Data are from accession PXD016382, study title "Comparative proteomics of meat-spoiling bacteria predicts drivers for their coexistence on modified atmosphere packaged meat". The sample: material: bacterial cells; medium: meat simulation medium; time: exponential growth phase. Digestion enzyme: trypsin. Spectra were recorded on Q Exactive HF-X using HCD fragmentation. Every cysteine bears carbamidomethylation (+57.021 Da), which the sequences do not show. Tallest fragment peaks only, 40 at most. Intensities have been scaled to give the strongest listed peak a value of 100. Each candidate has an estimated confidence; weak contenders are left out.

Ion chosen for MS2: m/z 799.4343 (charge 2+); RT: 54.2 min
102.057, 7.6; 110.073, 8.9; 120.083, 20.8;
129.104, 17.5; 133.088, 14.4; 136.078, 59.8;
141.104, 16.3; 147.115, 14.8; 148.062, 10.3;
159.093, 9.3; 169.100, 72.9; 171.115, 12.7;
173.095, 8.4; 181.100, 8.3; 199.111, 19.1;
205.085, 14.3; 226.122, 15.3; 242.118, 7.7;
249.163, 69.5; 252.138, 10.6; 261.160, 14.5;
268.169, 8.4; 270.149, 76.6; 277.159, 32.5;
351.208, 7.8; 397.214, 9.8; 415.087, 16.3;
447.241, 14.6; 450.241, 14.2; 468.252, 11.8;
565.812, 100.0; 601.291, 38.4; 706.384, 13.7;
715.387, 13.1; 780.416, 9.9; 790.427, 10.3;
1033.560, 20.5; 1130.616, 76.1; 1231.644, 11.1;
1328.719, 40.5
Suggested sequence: PATPTPPGVFSVWNK
Match confidence: 99%
Calculated mass: 1596.8300 Da; Precursor error: +15.0 ppm; Share of listed intensity explained: 67%; Order not shown by the fragments: P1-A2, P4-T5, P7-V9, F10-V12
Peaks accounted for: {"147.12": "y1", "261.16": "y2", "447.24": "y3", "780.42": "y6", "1033.56": "y9", "1130.62": "y10", "565.81": "y10^2+", "1328.72": "y12", "715.39": "y13^2+", "169.10": "b2", "270.15": "b3", "468.25": "b5", "129.10": "y1-H2O", "706.38": "y13-H2O^2+", "252.14": "b3-H2O", "450.24": "b5-H2O", "141.10": "a2", "790.43": "p-H2O^2+", "171.12": "int. TP-CO", "173.10": "int. AT", "181.10": "int. TP-H2O", "199.11": "int. TP", "351.21": "int. PPGV", "397.21": "int. TPTP", "120.08": "immonium F", "159.09": "immonium W"}